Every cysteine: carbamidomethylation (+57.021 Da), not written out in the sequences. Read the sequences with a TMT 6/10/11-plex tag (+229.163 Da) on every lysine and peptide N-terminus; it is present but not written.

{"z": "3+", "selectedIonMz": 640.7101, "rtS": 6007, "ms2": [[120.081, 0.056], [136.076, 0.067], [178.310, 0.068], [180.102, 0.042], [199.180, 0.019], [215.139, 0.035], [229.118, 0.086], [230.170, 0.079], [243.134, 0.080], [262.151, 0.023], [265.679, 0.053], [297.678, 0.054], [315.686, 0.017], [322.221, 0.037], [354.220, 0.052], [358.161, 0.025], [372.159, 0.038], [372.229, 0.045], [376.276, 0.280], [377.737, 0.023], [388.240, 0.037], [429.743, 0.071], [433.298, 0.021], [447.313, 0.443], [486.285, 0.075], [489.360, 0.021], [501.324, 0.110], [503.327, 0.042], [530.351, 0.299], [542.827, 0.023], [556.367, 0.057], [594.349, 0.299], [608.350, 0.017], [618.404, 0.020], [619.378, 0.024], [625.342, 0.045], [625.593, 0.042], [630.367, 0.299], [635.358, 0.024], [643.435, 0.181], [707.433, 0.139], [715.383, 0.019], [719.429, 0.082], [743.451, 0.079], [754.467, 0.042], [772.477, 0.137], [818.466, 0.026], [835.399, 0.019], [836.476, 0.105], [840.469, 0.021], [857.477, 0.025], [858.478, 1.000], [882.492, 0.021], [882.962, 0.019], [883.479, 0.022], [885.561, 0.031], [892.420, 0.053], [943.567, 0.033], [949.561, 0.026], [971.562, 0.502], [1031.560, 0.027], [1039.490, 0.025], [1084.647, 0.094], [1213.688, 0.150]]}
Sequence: SALELDLLEIM(+15.99)AK
Certainty: 99%
Calculated mass: 1919.1055 Da
Protein match: Flavone 3'-O-methyltransferase 1 (OMT1, Q9FK25)
Protein's organism: Arabidopsis thaliana
Matched peaks:
int. LE-CO 215.139
int. LD 229.118
intact tag 230.170
int. LE 243.134
y3-CH4SO(2+) 265.679
y3(2+) 297.678
y4-CH4SO(2+) 322.221
y4(2+) 354.220
int. ELD 358.161
y1 376.276
b2 388.240
y2 447.313
b3 501.324
y3-CH4SO 530.351
y3 594.349
prec-CH4SO(3+) 619.378
b4 630.367
y4-CH4SO 643.435
y4 707.433
b5 743.451
y5-CH4SO 772.477
y5-H2O 818.466
y5 836.476
b6-H2O 840.469
b6 858.478
y6-CH4SO 885.561
a7 943.567
y6 949.561
b7 971.562
b8 1084.647
b9 1213.688

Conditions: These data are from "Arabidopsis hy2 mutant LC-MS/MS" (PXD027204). Material from Arabidopsis thaliana was analysed. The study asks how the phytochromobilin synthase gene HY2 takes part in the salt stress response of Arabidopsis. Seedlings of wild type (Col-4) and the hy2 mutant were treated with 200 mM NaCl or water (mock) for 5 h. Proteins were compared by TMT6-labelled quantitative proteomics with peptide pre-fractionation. Recorded for this sample: strain: Col-4; material: seedlings; genotype: wild type; medium: half-strength Murashige and Skoog, 1% sucrose, agar; fraction: 5. The proteins had been digested by trypsin. For these measurements the instrument was Orbitrap Fusion Lumos and fragmentation was done by HCD.